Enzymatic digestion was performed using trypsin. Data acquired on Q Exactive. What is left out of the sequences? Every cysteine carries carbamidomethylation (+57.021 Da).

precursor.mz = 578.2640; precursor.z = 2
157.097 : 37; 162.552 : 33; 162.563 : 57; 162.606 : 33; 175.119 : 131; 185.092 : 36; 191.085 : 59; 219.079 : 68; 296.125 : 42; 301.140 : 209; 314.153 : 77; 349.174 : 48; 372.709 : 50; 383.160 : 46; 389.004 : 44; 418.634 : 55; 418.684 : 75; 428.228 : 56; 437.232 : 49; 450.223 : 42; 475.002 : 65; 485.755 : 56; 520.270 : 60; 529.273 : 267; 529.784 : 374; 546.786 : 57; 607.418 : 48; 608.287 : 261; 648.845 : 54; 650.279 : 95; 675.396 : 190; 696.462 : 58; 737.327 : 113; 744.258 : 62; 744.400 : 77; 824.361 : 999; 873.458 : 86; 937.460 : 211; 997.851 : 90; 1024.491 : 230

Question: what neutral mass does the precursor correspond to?
Multiplying (m/z − 1.00728) by 2 gives a neutral mass of 1154.513 Da.

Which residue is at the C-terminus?
K = lysine.

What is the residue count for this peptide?
Residues: 11.

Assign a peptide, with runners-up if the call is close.
MSISEGTTSDK, probability 99%

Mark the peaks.
349.174 -> y3 +SDK | 450.223 -> y4 +T | 608.287 -> y6 +GT | 737.327 -> y7 +E | 824.361 -> y8 +S | 937.460 -> y9 +I | 1024.491 -> y10 +S | 219.079 -> b2 +MS | 314.153 -> b3-H2O | 191.085 -> a2

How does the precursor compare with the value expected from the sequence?
The theoretical value, m/z 578.2635, yields a relative error of +0.8 ppm.

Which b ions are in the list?
b2.

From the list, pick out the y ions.
y3, y4, y6, y7, y8, y9 and y10.

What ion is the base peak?
It is y8 at m/z 824.361: the last 8 residues (SEGTTSDK), charge 1+.